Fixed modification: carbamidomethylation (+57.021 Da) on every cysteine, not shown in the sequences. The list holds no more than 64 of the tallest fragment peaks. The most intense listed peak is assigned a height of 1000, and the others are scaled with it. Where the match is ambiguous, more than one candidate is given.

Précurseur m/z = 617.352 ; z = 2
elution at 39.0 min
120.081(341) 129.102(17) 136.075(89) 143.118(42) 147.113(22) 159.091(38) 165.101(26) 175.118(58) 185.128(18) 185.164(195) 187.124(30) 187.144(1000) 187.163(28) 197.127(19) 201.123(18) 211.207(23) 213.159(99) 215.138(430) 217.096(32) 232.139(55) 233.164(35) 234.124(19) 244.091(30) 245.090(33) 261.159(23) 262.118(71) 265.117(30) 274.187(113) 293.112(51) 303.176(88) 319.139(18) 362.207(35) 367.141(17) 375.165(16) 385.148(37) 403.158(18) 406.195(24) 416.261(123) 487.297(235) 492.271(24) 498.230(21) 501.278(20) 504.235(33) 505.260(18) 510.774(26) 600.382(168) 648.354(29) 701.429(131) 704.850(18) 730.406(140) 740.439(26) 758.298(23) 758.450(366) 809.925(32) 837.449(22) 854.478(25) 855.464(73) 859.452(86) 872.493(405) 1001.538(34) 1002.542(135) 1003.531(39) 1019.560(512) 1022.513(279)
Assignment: TLFNGTLALAGR (prob. 0.99)
PTMs: none
Calculated mass: 1232.6877 Da
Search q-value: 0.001
Protein: Photosystem II CP43 reaction center protein (psbC, P56778)
Position in protein: 15-26
Organism: Arabidopsis thaliana
Cleavage: one end was not made by the enzyme
Ions assigned:
120.081(341)(F immonium) 129.102(17)(unassigned) 136.075(89)(unassigned) 143.118(42)(unassigned) 147.113(22)(unassigned) 159.091(38)(unassigned) 165.101(26)(unassigned) 175.118(58)(y1) 185.128(18)(int(LA)) 185.164(195)(unassigned) 187.124(30)(unassigned) 187.144(1000)(a2) 187.163(28)(unassigned) 197.127(19)(b2-H2O) 201.123(18)(unassigned) 211.207(23)(unassigned) 213.159(99)(unassigned) 215.138(430)(b2) 217.096(32)(unassigned) 232.139(55)(y2) 233.164(35)(int(LF-CO)) 234.124(19)(int(FN-CO)) 244.091(30)(unassigned) 245.090(33)(unassigned) 261.159(23)(int(LF)) 262.118(71)(int(FN)) 265.117(30)(unassigned) 274.187(113)(unassigned) 293.112(51)(unassigned) 303.176(88)(y3) 319.139(18)(int(FNG)) 362.207(35)(b3) 367.141(17)(unassigned) 375.165(16)(unassigned) 385.148(37)(unassigned) 403.158(18)(unassigned) 406.195(24)(unassigned) 416.261(123)(y4) 487.297(235)(y5) 492.271(24)(unassigned) 498.230(21)(unassigned) 501.278(20)(y10-H2O++) 504.235(33)(unassigned) 505.260(18)(unassigned) 510.774(26)(unassigned) 600.382(168)(y6) 648.354(29)(unassigned) 701.429(131)(y7) 704.850(18)(unassigned) 730.406(140)(unassigned) 740.439(26)(y8-H2O) 758.298(23)(unassigned) 758.450(366)(y8) 809.925(32)(unassigned) 837.449(22)(unassigned) 854.478(25)(y9-H2O) 855.464(73)(y9-NH3) 859.452(86)(unassigned) 872.493(405)(y9) 1001.538(34)(unassigned) 1002.542(135)(unassigned) 1003.531(39)(unassigned) 1019.560(512)(y10) 1022.513(279)(unassigned)

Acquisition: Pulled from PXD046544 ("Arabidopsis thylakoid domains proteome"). The sample originates from Arabidopsis thaliana. Conditions of this sample: strain: Col-0; genotype: wild type; material: thylakoid grana fraction. Enzymatic digestion was performed using trypsin. Spectra were acquired by HCD fragmentation; the instrument was Q Exactive.